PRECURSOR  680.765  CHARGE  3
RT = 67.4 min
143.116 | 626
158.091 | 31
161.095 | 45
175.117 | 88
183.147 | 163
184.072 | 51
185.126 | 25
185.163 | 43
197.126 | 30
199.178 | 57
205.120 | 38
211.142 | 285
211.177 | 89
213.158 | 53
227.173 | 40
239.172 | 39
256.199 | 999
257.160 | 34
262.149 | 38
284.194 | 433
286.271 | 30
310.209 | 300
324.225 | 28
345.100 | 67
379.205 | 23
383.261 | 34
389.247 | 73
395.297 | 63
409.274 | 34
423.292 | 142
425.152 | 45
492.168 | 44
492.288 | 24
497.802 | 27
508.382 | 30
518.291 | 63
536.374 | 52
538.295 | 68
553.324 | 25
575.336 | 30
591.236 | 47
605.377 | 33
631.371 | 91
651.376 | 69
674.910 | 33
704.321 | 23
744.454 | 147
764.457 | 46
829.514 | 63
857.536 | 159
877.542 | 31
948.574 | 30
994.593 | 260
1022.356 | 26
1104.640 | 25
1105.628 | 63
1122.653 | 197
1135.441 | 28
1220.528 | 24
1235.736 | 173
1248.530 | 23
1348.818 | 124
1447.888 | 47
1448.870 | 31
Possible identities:
- (+57.02)-LLVPLVLLQHLLLELTR	speculative
Neutral mass: 2039.273 Da
Matched peaks:
143.116 | 626 <a1>
158.091 | 31 <y1-NH3>
161.095 | 45 <?>
175.117 | 88 <y1>
183.147 | 163 <internal PL-CO>
184.072 | 51 <?>
185.126 | 25 <?>
185.163 | 43 <internal LV-CO>
197.126 | 30 <internal VP>
199.178 | 57 <internal LL-CO>
205.120 | 38 <?>
211.142 | 285 <internal PL>
211.177 | 89 <?>
213.158 | 53 <internal LV>
227.173 | 40 <internal LL>
239.172 | 39 <?>
256.199 | 999 <a2>
257.160 | 34 <?>
262.149 | 38 <?>
284.194 | 433 <b2>
286.271 | 30 <?>
310.209 | 300 <internal LVP>
324.225 | 28 <?>
345.100 | 67 <?>
379.205 | 23 <internal LQH>
383.261 | 34 <b3>
389.247 | 73 <y3>
395.297 | 63 <?>
409.274 | 34 <?>
423.292 | 142 <internal LVPL>
425.152 | 45 <?>
492.168 | 44 <?>
492.288 | 24 <internal LLQH>
497.802 | 27 <y8++>
508.382 | 30 <?>
518.291 | 63 <y4>
536.374 | 52 <internal PLVLL>
538.295 | 68 <?>
553.324 | 25 <?>
575.336 | 30 <?>
591.236 | 47 <?>
605.377 | 33 <?>
631.371 | 91 <y5>
651.376 | 69 <?>
674.910 | 33 <y11++>
704.321 | 23 <?>
744.454 | 147 <y6>
764.457 | 46 <?>
829.514 | 63 <y14++>
857.536 | 159 <y7>
877.542 | 31 <?>
948.574 | 30 <?>
994.593 | 260 <y8>
1022.356 | 26 <?>
1104.640 | 25 <y9-H2O>
1105.628 | 63 <y9-NH3>
1122.653 | 197 <y9>
1135.441 | 28 <?>
1220.528 | 24 <?>
1235.736 | 173 <y10>
1248.530 | 23 <?>
1348.818 | 124 <y11>
1447.888 | 47 <y12>
1448.870 | 31 <?>

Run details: Sample details: genotype: wild type. Digested with trypsin. Dissociation method: HCD.